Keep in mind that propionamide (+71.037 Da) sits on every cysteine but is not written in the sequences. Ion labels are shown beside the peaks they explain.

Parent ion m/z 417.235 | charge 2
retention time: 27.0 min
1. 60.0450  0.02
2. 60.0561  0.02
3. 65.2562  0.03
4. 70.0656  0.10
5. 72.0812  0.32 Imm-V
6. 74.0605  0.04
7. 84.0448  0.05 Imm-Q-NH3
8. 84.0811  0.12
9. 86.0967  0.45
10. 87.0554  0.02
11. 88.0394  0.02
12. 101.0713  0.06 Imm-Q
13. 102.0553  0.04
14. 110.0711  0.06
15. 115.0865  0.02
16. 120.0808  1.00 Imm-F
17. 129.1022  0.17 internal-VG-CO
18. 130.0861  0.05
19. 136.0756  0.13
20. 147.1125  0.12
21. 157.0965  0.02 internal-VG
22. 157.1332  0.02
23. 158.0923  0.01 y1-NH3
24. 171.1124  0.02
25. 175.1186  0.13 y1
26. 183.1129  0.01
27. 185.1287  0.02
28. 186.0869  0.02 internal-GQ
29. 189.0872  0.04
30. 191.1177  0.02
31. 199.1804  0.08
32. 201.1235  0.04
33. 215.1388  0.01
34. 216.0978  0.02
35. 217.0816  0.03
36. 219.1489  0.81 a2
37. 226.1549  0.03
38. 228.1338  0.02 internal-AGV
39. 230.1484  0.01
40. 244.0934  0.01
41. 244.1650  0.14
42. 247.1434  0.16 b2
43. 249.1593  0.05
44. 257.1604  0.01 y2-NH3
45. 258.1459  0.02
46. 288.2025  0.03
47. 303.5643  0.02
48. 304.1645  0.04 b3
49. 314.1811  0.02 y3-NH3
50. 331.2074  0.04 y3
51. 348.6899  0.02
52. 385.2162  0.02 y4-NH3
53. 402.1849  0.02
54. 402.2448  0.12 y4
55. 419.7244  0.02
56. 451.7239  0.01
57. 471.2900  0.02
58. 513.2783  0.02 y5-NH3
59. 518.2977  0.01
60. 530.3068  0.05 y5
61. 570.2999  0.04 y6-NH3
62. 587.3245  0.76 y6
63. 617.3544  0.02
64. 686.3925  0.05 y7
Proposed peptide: FVGQAGVR
Estimated confidence: firm
Other possibilities: none close
Formula: C37H60N12O10
Explained intensity: 66%
Bonds covered: 6 of 7
Source protein: Uromodulin (UMOD, P48733)
Order not shown by the fragments: G6-V7

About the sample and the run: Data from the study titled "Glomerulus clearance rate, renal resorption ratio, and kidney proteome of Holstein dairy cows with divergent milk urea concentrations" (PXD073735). This sample is of Bos taurus origin. Sample details: strain: German Holstein; material: kidney cortex and medulla; medium: total mixed ration, 15% crude protein. Digestion: trypsin. The peptides were measured on Q Exactive HF.